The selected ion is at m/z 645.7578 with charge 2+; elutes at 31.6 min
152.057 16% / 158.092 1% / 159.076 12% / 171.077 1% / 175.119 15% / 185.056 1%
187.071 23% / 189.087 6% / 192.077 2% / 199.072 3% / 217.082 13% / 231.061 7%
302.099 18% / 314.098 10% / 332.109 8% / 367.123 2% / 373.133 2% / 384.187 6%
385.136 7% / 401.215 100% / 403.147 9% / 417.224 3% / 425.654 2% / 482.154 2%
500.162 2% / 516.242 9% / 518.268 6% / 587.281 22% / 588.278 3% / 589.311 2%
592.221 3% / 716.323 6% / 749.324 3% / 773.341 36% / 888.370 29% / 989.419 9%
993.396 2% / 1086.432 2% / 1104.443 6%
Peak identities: y1 +R at 175.119, y3 +PE at 401.215, y4 +D at 516.242, y5 +A at 587.281, y6 +E at 716.323, y7 +G at 773.341, y8 +D at 888.370, y9 +T at 989.419, y10 +D at 1104.443, b2 +AD at 187.071, b3 +D at 302.099, b4 +T at 403.147, y1-NH3 at 158.092, y3-NH3 at 384.187, y10-H2O at 1086.432, b4-H2O at 385.136, b5-H2O at 500.162, a2 at 159.076, int DT-CO at 189.087, int DT-H2O at 199.072, int DT at 217.082, int DD at 231.061, int DDT-H2O at 314.098, int DDT at 332.109, int DGEA at 373.133
Likeliest peptide: ADDTDGEADPER
Match probability: 0.99
Elemental formula: C49H75N15O26
Calculated monoisotopic mass: 1289.5008 Da
Intensity explained: 88%
From protein: TPR domain protein (SPO0317, Q5LX99)
Position in protein: 573-584
Residues whose order the peaks leave open: A1-D2, P10-E11

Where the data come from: Species in the dataset: Alteromonas macleodii and Ruegeria pomeroyi DSS-3. The protease here was trypsin. Recorded on Orbitrap Fusion.